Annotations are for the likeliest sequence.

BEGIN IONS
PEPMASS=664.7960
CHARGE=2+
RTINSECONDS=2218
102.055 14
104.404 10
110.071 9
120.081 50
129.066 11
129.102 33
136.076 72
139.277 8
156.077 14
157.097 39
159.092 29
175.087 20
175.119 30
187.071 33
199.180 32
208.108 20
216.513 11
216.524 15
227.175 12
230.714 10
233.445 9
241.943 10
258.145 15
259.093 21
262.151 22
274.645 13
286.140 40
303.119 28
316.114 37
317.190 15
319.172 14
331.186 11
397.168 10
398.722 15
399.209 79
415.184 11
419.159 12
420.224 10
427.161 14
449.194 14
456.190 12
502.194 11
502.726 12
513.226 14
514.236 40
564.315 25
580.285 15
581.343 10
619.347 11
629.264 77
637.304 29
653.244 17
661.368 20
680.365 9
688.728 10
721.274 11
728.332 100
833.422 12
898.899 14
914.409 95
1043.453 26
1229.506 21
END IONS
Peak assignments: {"102.06": "imm. E", "110.07": "imm. H", "129.10": "a2+", "157.10": "b2+", "159.09": "imm. W", "175.12": "y1+", "187.07": "internal-GE", "258.15": "a3+", "259.09": "internal-EE", "262.15": "y2+", "286.14": "b3+", "316.11": "internal-GEE", "397.17": "b4-H2O+", "399.21": "y3+", "415.18": "b4+", "449.19": "y7-NH3++", "502.19": "internal-GEEW", "513.23": "y8-H2O++", "514.24": "y4+", "629.26": "y5+", "728.33": "y6+", "914.41": "y7+", "1043.45": "y8+"}
Assignment: VGEEWVDDHSR
Assignment confidence: high
Formula: C56H81N17O21; Calculated monoisotopic mass: 1327.5793 Da; Error: -1.4 ppm; Backbone bonds with an ion: 9 of 10; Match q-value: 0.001; From protein: Cornulin (CRNN, Q9UBG3); Protein positions: 438-448; Taxon: Homo sapiens; Precursor neutral mass: 1327.577 Da; Specificity: one end was not made by the enzyme; Residues the ladder does not order: V1-G2

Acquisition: Sample origin: Homo sapiens. Sample conditions: material: buccal epithelial cells; clinical group: schizophrenia. Digestion was done with trypsin. Fragmentation was carried out by HCD, with Q Exactive HF-X as the instrument.